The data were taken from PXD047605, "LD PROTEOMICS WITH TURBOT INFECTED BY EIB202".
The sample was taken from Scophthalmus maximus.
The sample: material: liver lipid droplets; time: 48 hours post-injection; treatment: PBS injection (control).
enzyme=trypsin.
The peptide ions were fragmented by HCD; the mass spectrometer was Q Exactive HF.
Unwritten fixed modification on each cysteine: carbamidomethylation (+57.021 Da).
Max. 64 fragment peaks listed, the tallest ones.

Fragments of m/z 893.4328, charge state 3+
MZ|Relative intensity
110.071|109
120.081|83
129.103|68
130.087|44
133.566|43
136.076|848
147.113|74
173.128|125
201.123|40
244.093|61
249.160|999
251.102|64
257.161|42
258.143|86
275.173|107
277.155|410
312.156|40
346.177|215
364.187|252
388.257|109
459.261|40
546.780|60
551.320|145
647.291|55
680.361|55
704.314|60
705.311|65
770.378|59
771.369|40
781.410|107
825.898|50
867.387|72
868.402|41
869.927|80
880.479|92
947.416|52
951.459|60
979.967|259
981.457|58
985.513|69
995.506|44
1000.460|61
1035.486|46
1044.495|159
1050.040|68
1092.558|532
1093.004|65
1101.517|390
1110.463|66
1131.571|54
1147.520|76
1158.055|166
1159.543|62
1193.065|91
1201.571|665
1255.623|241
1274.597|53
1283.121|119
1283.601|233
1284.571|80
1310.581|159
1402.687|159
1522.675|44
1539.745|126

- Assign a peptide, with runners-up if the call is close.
  IYSLNEGYAQHFYPDVTEYLQK 99%

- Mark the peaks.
  110.071 -> imm(H), 120.081 -> imm(F), 129.103 -> y1-H2O, 130.087 -> y1-NH3, 136.076 -> imm(Y), 147.113 -> y1, 173.128 -> int. SL-CO, 201.123 -> int. SL, 244.093 -> int. NE, 249.160 -> a2, 251.102 -> int. YS, 257.161 -> y2-H2O, 258.143 -> y2-NH3, 275.173 -> y2, 277.155 -> b2, 312.156 -> int. PDV, 346.177 -> b3-H2O, 364.187 -> b3, 388.257 -> y3, 459.261 -> b4-H2O, 546.780 -> y9(2+), 551.320 -> y4, 680.361 -> y5, 705.311 -> int. PDVTEY, 770.378 -> y12(2+), 781.410 -> y6, 825.898 -> y13-NH3(2+), 869.927 -> y14(2+), 880.479 -> y7, 951.459 -> y15(2+), 979.967 -> y16(2+), 995.506 -> y8, 1035.486 -> y17-H2O(2+), 1044.495 -> y17(2+), 1092.558 -> y9, 1093.004 -> y18-NH3(2+), 1101.517 -> y18(2+), 1158.055 -> y19(2+), 1193.065 -> y20-NH3(2+), 1201.571 -> y20(2+), 1255.623 -> y10, 1274.597 -> y21-NH3(2+), 1402.687 -> y11, 1539.745 -> y12

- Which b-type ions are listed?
  b2 and b3.

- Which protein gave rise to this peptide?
  Fructose-1,6-bisphosphatase 1 (SMAX5B_013904, A0A2U9CIQ2), residues 235 to 256 (other genes whose proteins hold it: 2).